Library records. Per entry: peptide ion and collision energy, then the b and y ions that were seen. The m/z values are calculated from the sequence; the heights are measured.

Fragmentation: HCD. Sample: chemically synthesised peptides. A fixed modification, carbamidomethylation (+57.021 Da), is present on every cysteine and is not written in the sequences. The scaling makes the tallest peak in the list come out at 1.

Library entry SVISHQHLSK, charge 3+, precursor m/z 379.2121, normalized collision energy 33
147.113,1.000 <y1>
187.108,0.250 <b2>
234.145,0.548 <y2>
347.229,0.182 <y3>
375.206,0.424 <y6 2+>
418.722,0.504 <y7 2+>
475.264,0.115 <y8 2+>
484.288,0.246 <y4>
612.346,0.234 <y5>
749.405,0.141 <y6>
836.437,0.207 <y7>

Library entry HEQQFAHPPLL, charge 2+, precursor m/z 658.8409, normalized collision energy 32
132.102,0.033 <y1>
245.186,0.041 <y2>
267.109,0.180 <b2>
342.239,0.143 <y3>
395.167,0.029 <b3>
439.292,1.000 <y4>
439.699,0.134 <b7 2+>
488.225,0.060 <b8 2+>
523.226,0.056 <b4>
576.350,0.060 <y5>
593.294,0.126 <b10 2+>
670.294,0.070 <b5>
741.331,0.315 <b6>
794.456,0.029 <y7>
878.390,0.321 <b7>
922.515,0.028 <y8>
975.443,0.205 <b8>
1050.573,0.080 <y9>
1179.616,0.069 <y10>

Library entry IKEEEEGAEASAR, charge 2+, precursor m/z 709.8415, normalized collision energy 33
175.119,0.061 <y1>
242.186,0.229 <b2>
246.156,0.021 <y2>
333.188,0.051 <y3>
371.229,0.170 <b3>
404.225,0.129 <y4>
500.271,0.042 <b4>
533.268,0.073 <y5>
604.305,0.059 <y6>
629.314,0.045 <b5>
653.299,0.773 <y12 2+>
661.326,0.404 <y7>
758.357,0.034 <b6>
790.369,0.299 <y8>
815.378,0.008 <b7>
886.415,0.013 <b8>
919.412,0.299 <y9>
1015.458,0.019 <b9>
1048.454,0.410 <y10>
1086.495,0.012 <b10>
1177.497,1.000 <y11>
1244.564,0.007 <b12>
1305.592,0.026 <y12>

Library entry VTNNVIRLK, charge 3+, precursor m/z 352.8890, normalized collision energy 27
147.113,0.610 <y1>
201.123,0.335 <b2>
260.197,0.191 <y2>
371.750,0.091 <y6 2+>
416.298,0.159 <y3>
428.772,0.411 <y7 2+>
429.209,0.087 <b4>
479.296,0.927 <y8 2+>
529.382,1.000 <y4>
628.450,0.497 <y5>
742.493,0.625 <y6>

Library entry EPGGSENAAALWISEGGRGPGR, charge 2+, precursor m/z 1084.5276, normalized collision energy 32
175.119,0.054 <y1>
386.215,0.092 <y4>
656.359,0.068 <y7>
671.263,0.037 <b7>
785.401,0.041 <y8>
806.421,0.136 <y16 2+>
884.374,0.033 <b10>
942.969,0.034 <y19 2+>
971.480,0.157 <y20 2+>
1020.006,1.000 <y21 2+>
1171.597,0.041 <y11>

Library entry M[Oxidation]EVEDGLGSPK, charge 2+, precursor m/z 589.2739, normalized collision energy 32
147.113,0.308 <y1>
244.166,0.662 <y2>
277.085,0.698 <b2>
331.198,0.154 <y3>
376.154,0.607 <b3>
388.219,0.295 <y4>
558.325,0.374 <y6>
673.352,0.431 <y7>
802.394,1.000 <y8>
901.463,0.840 <y9>
1030.505,0.180 <y10>

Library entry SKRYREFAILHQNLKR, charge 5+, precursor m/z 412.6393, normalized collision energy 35
152.111,0.003 <y2 2+>
175.119,0.533 <y1>
208.653,0.032 <y3 2+>
216.134,0.016 <b2>
265.674,0.011 <y4 2+>
265.824,0.163 <y6 3+>
274.152,0.022 <b6 3+>
303.214,0.258 <y2>
303.519,0.039 <y7 3+>
323.175,0.025 <b7 3+>
329.703,0.051 <y5 2+>
346.204,0.047 <b5 2+>
346.854,0.035 <b8 3+>
372.235,0.019 <b3>
398.233,1.000 <y6 2+>
410.725,0.188 <b6 2+>
416.298,0.100 <y3>
422.244,0.004 <b10 3+>
454.775,0.156 <y7 2+>
467.930,0.018 <b11 3+>
484.259,0.242 <b7 2+>
510.616,0.028 <b12 3+>
519.778,0.601 <b8 2+>
530.341,0.222 <y4>
535.299,0.004 <b4>
546.835,0.008 <y9 2+>
548.630,0.012 <b13 3+>
563.318,0.081 <y13 3+>
576.320,0.183 <b9 2+>
586.325,0.005 <b14 3+>
620.370,0.006 <y10 2+>
632.862,0.091 <b10 2+>
658.399,0.335 <y5>
701.391,0.057 <b11 2+>
795.458,0.029 <y6>
908.542,0.005 <y7>
967.511,0.006 <b7>
1038.548,0.013 <b8>
1151.632,0.004 <b9>
1264.716,0.003 <b10>

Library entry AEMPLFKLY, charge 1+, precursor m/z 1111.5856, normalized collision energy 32
201.087,0.405 <b2>
295.165,0.068 <y2>
332.127,0.379 <b3>
423.260,0.626 <y3>
429.180,0.592 <b4>
542.264,0.428 <b5>
570.329,0.344 <y4>
689.333,0.616 <b6>
780.465,0.536 <y6>
817.428,0.168 <b7>
911.506,0.189 <y7>
930.512,1.000 <b8>